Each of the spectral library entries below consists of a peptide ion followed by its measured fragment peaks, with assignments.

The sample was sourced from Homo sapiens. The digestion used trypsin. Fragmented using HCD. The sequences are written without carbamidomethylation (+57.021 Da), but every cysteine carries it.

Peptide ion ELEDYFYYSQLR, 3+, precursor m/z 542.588
101.072 <3> "Q immonium"
102.056 <5> "a1"
119.049 <6>
120.081 <33> "F immonium"
129.102 <9>
130.065 <2>
136.076 <100> "Y immonium"
143.118 <3>
147.113 <2>
158.093 <3> "y1-NH3"
159.092 <9>
159.113 <5>
170.060 <2>
171.113 <8>
175.119 <16> "y1"
197.129 <12>
199.072 <2>
199.108 <2>
200.140 <2>
215.139 <7> "a2"
216.098 <4> "internal-SQ"
223.108 <2> "internal-YS-CO"
225.124 <6> "b2-H2O"
227.066 <3> "internal-ED-H2O"
243.134 <4> "b2"
245.077 <6> "internal-ED"
251.103 <5> "internal-YS"
271.177 <5> "y2-NH3"
277.119 <3>
279.098 <4> "internal-DY"
283.144 <7> "internal-YF-CO"
288.203 <7> "y2"
293.113 <2>
299.139 <3>
301.130 <2>
311.139 <4> "internal-YF"
342.695 <2>
344.124 <2>
354.166 <2> "b3-H2O"
358.162 <2> "internal-LED"
399.237 <2> "y3-NH3"
401.288 <3>
408.144 <3>
416.262 <5> "y3"
451.183 <2>
469.191 <7> "b4-H2O"
486.270 <2> "y4-NH3"
487.204 <2> "b4"
498.305 <2>
503.294 <31> "y4"
515.330 <9>
605.253 <2>
648.347 <3> "y5-H2O"
649.339 <3>
666.358 <30> "y5"
668.373 <2>
701.411 <13>
811.412 <2> "y6-H2O"
813.382 <2> "parent^2"
814.496 <2>
829.421 <11> "y6"
885.534 <2>
1000.562 <2>
1129.605 <3>
Estimated confidence: 99%